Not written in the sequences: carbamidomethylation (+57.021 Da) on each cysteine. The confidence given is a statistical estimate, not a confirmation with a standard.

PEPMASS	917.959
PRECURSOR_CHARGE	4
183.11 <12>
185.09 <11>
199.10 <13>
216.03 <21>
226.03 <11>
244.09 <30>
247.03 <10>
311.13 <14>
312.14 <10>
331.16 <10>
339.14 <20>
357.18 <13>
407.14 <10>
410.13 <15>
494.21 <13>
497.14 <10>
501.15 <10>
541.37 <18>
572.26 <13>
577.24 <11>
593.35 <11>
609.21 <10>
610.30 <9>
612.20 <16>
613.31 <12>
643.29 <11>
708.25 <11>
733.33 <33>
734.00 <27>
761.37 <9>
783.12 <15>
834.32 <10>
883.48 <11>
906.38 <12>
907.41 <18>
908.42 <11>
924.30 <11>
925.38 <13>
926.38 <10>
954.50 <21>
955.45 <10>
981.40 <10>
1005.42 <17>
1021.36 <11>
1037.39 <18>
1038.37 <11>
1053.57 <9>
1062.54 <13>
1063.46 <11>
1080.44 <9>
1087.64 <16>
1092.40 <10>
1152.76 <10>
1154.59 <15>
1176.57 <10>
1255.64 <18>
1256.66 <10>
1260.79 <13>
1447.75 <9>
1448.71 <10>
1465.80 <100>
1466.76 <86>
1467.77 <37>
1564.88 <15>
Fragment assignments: -
Candidates, best first: unknown

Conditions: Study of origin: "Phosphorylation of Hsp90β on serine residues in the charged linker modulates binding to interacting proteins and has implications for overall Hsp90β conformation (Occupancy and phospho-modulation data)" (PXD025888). The material is from Homo sapiens. The mass spectrometer used for acquisition was Orbitrap Fusion. Fragment masses are of low resolution, good to about 0.5 m/z.